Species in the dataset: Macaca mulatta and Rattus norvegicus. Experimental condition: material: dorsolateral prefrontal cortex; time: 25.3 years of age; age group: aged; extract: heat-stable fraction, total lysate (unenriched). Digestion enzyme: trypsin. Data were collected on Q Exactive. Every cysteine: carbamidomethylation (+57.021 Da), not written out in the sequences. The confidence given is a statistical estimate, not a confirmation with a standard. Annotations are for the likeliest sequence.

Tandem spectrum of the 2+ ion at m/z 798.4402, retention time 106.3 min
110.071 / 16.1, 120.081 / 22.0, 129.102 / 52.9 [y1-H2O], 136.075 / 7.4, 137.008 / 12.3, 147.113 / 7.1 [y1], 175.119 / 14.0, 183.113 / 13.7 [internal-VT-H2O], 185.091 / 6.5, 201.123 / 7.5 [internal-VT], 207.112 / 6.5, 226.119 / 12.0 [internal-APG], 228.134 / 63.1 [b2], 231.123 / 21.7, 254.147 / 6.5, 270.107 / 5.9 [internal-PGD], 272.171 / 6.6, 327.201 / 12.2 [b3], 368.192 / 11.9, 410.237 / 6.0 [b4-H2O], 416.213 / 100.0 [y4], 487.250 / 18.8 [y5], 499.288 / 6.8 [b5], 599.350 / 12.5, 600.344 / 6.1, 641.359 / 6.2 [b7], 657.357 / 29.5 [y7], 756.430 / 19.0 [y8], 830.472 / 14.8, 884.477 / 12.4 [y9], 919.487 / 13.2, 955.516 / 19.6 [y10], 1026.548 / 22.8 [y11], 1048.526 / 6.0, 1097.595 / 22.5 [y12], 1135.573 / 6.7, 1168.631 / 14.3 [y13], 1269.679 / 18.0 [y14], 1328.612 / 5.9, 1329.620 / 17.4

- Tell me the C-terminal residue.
  K, lysine.

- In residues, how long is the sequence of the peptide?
  Residue count: 17.

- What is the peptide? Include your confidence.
  * LNVTAAAAQVGLAPGDK (0.99)

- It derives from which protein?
  GPRIN family member 3 (GPRIN3, A0A5F7ZUZ2, Macaca mulatta), residues 647 to 663 (shared; other genes: 1).

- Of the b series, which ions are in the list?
  b2, b3, b5 and b7.

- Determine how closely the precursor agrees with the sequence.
  The error is -1.3 ppm, given a calculated m/z of 798.4412.

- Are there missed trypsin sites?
  Missed sites: 0.